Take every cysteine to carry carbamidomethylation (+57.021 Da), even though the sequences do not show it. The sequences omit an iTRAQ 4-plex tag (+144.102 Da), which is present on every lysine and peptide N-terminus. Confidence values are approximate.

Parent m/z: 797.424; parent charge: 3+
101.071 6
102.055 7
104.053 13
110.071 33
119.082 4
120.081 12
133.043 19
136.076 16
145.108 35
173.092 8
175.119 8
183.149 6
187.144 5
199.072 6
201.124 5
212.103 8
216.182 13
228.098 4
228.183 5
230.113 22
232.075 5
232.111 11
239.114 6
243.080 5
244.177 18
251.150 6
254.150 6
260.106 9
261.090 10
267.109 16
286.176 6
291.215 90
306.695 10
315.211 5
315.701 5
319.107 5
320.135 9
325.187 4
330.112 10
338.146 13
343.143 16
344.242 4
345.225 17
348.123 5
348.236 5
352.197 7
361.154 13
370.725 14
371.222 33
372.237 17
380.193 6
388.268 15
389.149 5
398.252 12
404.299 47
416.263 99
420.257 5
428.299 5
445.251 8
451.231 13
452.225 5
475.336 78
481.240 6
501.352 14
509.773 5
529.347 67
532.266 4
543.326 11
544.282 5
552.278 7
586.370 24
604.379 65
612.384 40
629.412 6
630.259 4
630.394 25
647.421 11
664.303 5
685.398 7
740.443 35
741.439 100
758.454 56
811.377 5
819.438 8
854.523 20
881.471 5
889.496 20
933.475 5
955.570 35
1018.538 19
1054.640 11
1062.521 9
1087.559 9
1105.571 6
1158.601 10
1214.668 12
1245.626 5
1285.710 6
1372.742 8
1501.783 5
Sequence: VTALTQMESACVTIHEALK (99%)
Modifications: only the fixed ones | Molecular formula: C97[13C]6H176N26[15N]2O32S2 | Matched intensity: 84% | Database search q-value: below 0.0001 | Protein's organism: Mus musculus | Precursor neutral mass: 2389.250 Da
Matched peaks: imm(Q) at 101.071 | imm(E) at 102.055 | imm(M) at 104.053 | imm(H) at 110.071 | imm(C(cam)) at 133.043 | intact tag at 145.108 | internal-TA at 173.092 | internal-VT at 201.124 | internal-TQ-H2O at 212.103 | a1 at 216.182 | internal-TQ at 230.113 | internal-AC at 232.075 | internal-QM-CO at 232.111 | internal-HE-CO at 239.114 | internal-ME-H2O at 243.080 | b1 at 244.177 | internal-IH at 251.150 | internal-QM at 260.106 | internal-ME at 261.090 | internal-HE at 267.109 | internal-TAL at 286.176 | y1 at 291.215 | internal-SAC at 319.107 | internal-HEA-H2O at 320.135 | internal-MES-H2O at 330.112 | internal-HEA at 338.146 | internal-TQM-H2O at 343.143 | b2 at 345.225 | internal-MES at 348.123 | internal-TIH at 352.197 | internal-TQM at 361.154 | y5++ at 371.222 | internal-IHE at 380.193 | a3 at 388.268 | internal-QME at 389.149 | b3-H2O at 398.252 | y2 at 404.299 | b3 at 416.263 | internal-IHEA at 451.231 | y3 at 475.336 | internal-TIHE at 481.240 | a4 at 501.352 | b4 at 529.347 | y4-H2O at 586.370 | y4 at 604.379 | b5-H2O at 612.384 | b5 at 630.394 | b6-H2O at 740.443 | y5 at 741.439 | b6 at 758.454 | y6 at 854.523 | b7 at 889.496 | y7 at 955.570 | b8 at 1018.538 | y8 at 1054.640 | b9-H2O at 1087.559 | b9 at 1105.571 | b10-H2O at 1158.601 | y9 at 1214.668 | y10 at 1285.710 | y11 at 1372.742 | y12 at 1501.783

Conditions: Sampled organism(s): Mus musculus. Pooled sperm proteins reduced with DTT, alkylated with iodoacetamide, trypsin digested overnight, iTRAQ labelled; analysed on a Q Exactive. The proteins were cleaved with trypsin. Acquisition was done on Q Exactive.